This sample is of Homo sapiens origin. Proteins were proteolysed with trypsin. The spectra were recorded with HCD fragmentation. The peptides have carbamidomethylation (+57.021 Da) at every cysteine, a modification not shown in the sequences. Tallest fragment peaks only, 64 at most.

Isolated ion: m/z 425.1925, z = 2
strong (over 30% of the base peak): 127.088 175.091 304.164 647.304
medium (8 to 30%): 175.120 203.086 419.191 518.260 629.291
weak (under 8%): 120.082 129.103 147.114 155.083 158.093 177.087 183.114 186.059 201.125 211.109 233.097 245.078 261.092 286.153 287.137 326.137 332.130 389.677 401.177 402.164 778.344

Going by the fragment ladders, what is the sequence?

Since the precursor at m/z 425.1925 has charge 2+, its neutral mass is 848.370 Da.

y ions read from the C-terminal end; the starting point is water plus a proton (19.018):
y1 175.120: +156.102 = R
y2 304.164: +129.044 = E
y3 419.191: +115.027 = D
y4 518.260: +99.069 = V
y5 647.304: +129.044 = E
y6 778.344: +131.040 = M
Remainder from the last y ion to MH+: 71.03 = A

b-ion series, N-terminus onward, starting at 1.007 (a proton):
b2 203.086: +202.079 = possibly A + M, or D + S, or T + T (order not shown)
b3 332.130: +129.044 = E

The peptide comes out as AMEVDER, calculated mass 848.370 Da.

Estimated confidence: 0.99
Explained peaks: y1-NH3 158.093, a2 175.091, y1 175.120, b2 203.086, internal ME-CO 233.097, internal DE 245.078, internal ME 261.092, y2-H2O 286.153, y2-NH3 287.137, y2 304.164, b3 332.130, y6 2+ 389.677, y3-H2O 401.177, y3-NH3 402.164, y3 419.191, y4 518.260, y5-H2O 629.291, y5 647.304, y6 778.344